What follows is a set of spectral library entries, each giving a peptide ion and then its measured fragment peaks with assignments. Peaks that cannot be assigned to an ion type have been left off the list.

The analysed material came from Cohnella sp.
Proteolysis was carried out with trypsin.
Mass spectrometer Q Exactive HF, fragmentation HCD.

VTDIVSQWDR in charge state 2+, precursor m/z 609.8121
101.07; 293 <imm. Q> | 159.09; 90 <imm. W> | 173.13; 722 <a2+> | 175.12; 509 <y1+> | 183.11; 140 <b2-H2O+> | 201.12; 782 <b2+> | 217.08; 68 <int TD> | 229.12; 167 <int DI> | 273.12; 141 <y2-NH3+> | 290.15; 80 <y2+>
298.14; 325 <b3-H2O+> | 316.15; 530 <b3+> | 330.17; 138 <int TDI> | 401.24; 207 <a4+> | 415.22; 63 <int DIVS> | 429.24; 215 <b4+> | 476.23; 95 <y3+> | 528.30; 94 <b5+> | 600.81; 126 <precursor-H2O++> | 601.30; 111 <precursor-NH3++>
604.29; 129 <y4+> | 691.32; 999 <y5+> | 790.38; 864 <y6+> | 903.47; 235 <y7+> | 1018.49; 733 <y8+> | 1119.54; 204 <y9+>
Probability: 0.99

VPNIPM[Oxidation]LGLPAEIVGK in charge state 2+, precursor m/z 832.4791
102.06; 34 <imm. E> | 129.10; 163 <y1-H2O+> | 130.09; 71 <y1-NH3+> | 147.11; 158 <y1+> | 169.10; 35 <int PA> | 169.13; 101 <a2+> | 184.11; 21 <int PN-CO> | 186.12; 55 <y2-H2O+> | 197.13; 164 <b2+> | 200.14; 104 <int NI-CO>
204.13; 396 <y2+> | 211.14; 36 <int IP> | 212.10; 385 <int PN> | 228.13; 37 <int NI> | 245.10; 82 <int PM[Oxidation]> | 293.16; 30 <b3-H2O+> | 298.14; 142 <int PAE> | 303.20; 285 <y3+> | 311.17; 810 <b3+> | 325.19; 562 <int PNI>
358.18; 51 <int IPM[Oxidation]> | 396.26; 778 <a4+> | 407.23; 32 <b4-NH3+> | 411.23; 49 <int LPAE> | 416.29; 85 <y4+> | 424.26; 851 <b4+> | 510.29; 49 <int PAEIV> | 528.29; 105 <int PM[Oxidation]LGL> | 588.86; 54 <y12-CH4SO++> | 620.85; 461 <y12++>
625.34; 39 <int PM[Oxidation]LGLP> | 668.35; 34 <b6+> | 677.40; 72 <y13++> | 682.36; 29 <int PNIPM[Oxidation]L> | 713.42; 438 <y7+> | 750.94; 36 <y15-CH4SO++> | 781.43; 48 <b7+> | 782.95; 194 <y15++> | 783.44; 225 <y15++ M+1> | 800.48; 135 <precursor-CH4SO++>
800.98; 163 <precursor-CH4SO++ M+1> | 823.46; 41 <precursor-H2O++> | 823.96; 46 <precursor-NH3++> | 824.47; 65 <precursor-NH3++ M+1> | 883.53; 180 <y9+> | 951.53; 182 <b9+> | 996.61; 93 <y10+> | 1143.64; 21 <y11+> | 1144.65; 28 <y11+ M+1> | 1176.70; 434 <y12-CH4SO+>
1222.69; 33 <y12-H2O+> | 1240.70; 999 <y12+> | 1248.67; 88 <b12+> | 1353.77; 31 <y13+> | 1361.75; 62 <b13+> | 1460.82; 27 <b14+> | 1467.82; 42 <y14+> | 1468.82; 46 <y14+ M+1>
Probability: 0.99

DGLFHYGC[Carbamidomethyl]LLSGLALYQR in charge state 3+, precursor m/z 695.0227
110.07; 130 <imm. H> | 120.08; 515 <imm. F> | 136.08; 277 <imm. Y> | 175.12; 303 <y1+> | 258.14; 186 <a3+> | 286.15; 99 <b3+> | 303.18; 132 <y2+> | 466.24; 426 <y3+> | 570.27; 113 <b5+> | 579.33; 583 <y4+>
650.36; 916 <y5+> | 763.44; 137 <y6+> | 820.48; 475 <y7+> | 907.50; 999 <y8+> | 950.38; 376 <b8+> | 1020.59; 185 <y9+> | 1063.46; 589 <b9+> | 1320.59; 110 <b12+>
Probability: 0.99

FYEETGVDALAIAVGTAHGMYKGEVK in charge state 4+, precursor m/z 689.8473
102.06; 111 <imm. E> | 120.08; 671 <imm. F> | 129.10; 248 <y1-H2O+> | 136.08; 383 <imm. Y> | 147.11; 171 <y1+> | 228.13; 407 <int AVG> | 246.18; 160 <y2+> | 256.17; 132 <int ALA> | 283.15; 427 <a2+> | 284.20; 183 <int IAV>
298.21; 233 <int LAI> | 311.14; 197 <b2+> | 315.17; 145 <int KGE> | 341.22; 999 <int IAVG> | 432.25; 95 <y4+> | 524.77; 122 <y9++> | 630.32; 99 <y12-H2O++> | 639.32; 490 <y12++> | 724.37; 979 <y14++> | 780.91; 729 <y15++>
816.43; 750 <y16++> | 872.97; 117 <y17++> | 873.48; 239 <y17++ M+1> | 911.47; 149 <y8+> | 941.40; 183 <b8+> | 966.01; 149 <y19++> | 1012.42; 330 <b9+> | 1048.52; 173 <y9+> | 1094.56; 110 <y22++> | 1196.55; 108 <b11+>
1277.62; 108 <y12+>
Probability: 0.99